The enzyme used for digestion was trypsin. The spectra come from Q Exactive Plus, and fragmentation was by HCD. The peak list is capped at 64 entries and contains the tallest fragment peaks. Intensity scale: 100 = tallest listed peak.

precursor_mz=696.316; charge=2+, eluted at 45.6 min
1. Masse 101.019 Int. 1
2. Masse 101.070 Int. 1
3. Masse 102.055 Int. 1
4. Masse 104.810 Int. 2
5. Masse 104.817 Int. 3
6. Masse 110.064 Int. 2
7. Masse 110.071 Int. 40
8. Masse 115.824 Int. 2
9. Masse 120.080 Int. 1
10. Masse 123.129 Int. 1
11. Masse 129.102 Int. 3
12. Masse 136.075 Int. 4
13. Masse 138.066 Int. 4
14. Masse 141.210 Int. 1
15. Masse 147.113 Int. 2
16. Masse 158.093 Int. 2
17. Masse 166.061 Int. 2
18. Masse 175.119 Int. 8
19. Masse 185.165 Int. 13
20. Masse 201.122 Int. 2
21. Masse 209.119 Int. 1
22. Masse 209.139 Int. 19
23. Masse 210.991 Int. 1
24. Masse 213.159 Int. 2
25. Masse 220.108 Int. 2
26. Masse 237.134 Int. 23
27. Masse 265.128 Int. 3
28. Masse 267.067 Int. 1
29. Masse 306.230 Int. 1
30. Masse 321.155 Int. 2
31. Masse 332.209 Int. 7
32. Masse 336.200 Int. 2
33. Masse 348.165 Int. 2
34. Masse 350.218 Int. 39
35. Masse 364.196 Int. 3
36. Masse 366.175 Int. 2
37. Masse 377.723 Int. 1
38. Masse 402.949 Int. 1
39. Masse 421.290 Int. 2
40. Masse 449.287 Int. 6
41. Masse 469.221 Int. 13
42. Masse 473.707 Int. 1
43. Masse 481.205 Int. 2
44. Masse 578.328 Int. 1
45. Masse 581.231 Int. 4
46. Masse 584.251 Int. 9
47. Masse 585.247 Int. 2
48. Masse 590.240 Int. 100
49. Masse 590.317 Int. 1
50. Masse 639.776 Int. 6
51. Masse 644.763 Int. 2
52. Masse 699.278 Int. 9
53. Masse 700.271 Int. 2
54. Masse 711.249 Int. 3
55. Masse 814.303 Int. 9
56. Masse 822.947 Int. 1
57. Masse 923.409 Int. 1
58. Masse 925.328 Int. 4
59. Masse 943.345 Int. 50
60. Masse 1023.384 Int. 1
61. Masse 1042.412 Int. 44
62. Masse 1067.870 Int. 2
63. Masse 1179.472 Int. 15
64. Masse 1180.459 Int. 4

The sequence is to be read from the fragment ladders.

Converting the precursor at m/z 696.316 (2+) to neutral mass gives 1390.617 Da.

y series | from C-terminus | start H2O + H+ (19.018):
y1 175.119: +156.101 = R
y3 469.221: +294.102 = a gap (could be F + M(+15.99), or M + Y, in either order)
y4 584.251: +115.030 = D
y5 699.278: +115.027 = D
y6 814.303: +115.025 = D
y7 943.345: +129.042 = E
y8 1042.412: +99.067 = V
y9 1179.472: +137.060 = H
Interval from the last y ion to the full peptide (MH+): 212.15 = a gap (could be L/I + V, in either order)

We read the b series from the N-terminus, starting from a proton (1.007):
b2 213.159: +212.152 = a gap (could be L/I + V, in either order)
b3 350.218: +137.059 = H
b4 449.287: +99.069 = V
b5 578.328: +129.041 = E
b ion 923.409: +345.081 = an unresolved gap
Delta (MH+ - H2O - last b): 450.21 = an unresolved gap

That gives [212.152]HVEDDD[294.102]R; these steps do not settle the rest.

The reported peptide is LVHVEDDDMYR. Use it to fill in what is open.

212.152 Da is LV, whose residues add up to 212.152.
294.102 Da is MY, whose residues add up to 294.104.
Its calculated mass is 1390.619 Da, and the precursor gives 1390.617.

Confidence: secure
Assigned peaks: 102.055 immonium E | 110.071 immonium H | 136.075 immonium Y | 158.093 y_1-NH3 | 175.119 y_1 | 185.165 a_2 | 209.139 int. VH-CO | 213.159 b_2 | 237.134 int. VH | 321.155 y_2-NH3 | 332.209 b_3-H2O | 336.200 int. VHV | 348.165 int. HVE-H2O | 350.218 b_3 | 366.175 int. HVE | 421.290 a_4 | 449.287 b_4 | 469.221 y_3 | 481.205 int. HVED | 578.328 b_5 | 581.231 y_9-H2O++ | 584.251 y_4 | 590.240 y_9++ | 639.776 y_10++ | 699.278 y_5 | 814.303 y_6 | 923.409 b_8 | 925.328 y_7-H2O | 943.345 y_7 | 1042.412 y_8 | 1179.472 y_9